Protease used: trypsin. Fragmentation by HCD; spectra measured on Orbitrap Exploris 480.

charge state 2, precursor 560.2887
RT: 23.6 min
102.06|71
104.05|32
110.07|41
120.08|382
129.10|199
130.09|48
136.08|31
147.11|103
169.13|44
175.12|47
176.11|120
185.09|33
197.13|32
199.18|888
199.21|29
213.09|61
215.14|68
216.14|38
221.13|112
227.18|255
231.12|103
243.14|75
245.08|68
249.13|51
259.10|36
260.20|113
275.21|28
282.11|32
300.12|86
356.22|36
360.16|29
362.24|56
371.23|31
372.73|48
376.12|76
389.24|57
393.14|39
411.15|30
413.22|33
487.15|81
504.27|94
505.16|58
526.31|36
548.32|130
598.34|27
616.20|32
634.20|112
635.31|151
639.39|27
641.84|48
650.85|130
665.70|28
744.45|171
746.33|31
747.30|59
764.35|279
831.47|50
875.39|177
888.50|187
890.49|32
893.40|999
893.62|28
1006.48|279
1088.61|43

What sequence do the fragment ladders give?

The 2+ precursor at m/z 560.2887 corresponds to a neutral mass of 1118.563 Da.

From a start of water plus a proton (19.018), the y ions read from the C-terminal end:
y1 147.11: +128.09 = K
y2 260.20: +113.09 = L/I
y3 389.24: +129.04 = E
y4 504.27: +115.03 = D
y5 635.31: +131.04 = M
y6 764.35: +129.04 = E
y7 893.40: +129.05 = E
y8 1006.48: +113.08 = L/I
From the last y ion to the intact peptide (MH+): 113.09 = L/I

The b ions, taken from the N-terminus, build up from a proton (1.007):
b2 227.18: +226.17 = possibly L/I + L/I
b3 356.22: +129.04 = E

matched_peptide = LLEEMDEIK; calculated_mass = 1118.553 Da. The steps do not tell L from I, so the letters chosen there are not shown by the ladders.

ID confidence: 99%
Interpreted peaks: 147.11 (y1); 260.20 (y2); 389.24 (y3); 504.27 (y4); 635.31 (y5); 764.35 (y6); 893.40 (y7); 1006.48 (y8); 227.18 (b2); 356.22 (b3); 129.10 (y1-H2O); 130.09 (y1-NH3); 371.23 (y3-H2O); 875.39 (y7-H2O); 199.18 (a2); 215.14 (internal LE-CO); 243.14 (internal LE); 245.08 (internal DE); 259.10 (internal EE); 376.12 (internal EMD); 505.16 (internal EEMD); 102.06 (E immonium); 104.05 (M immonium)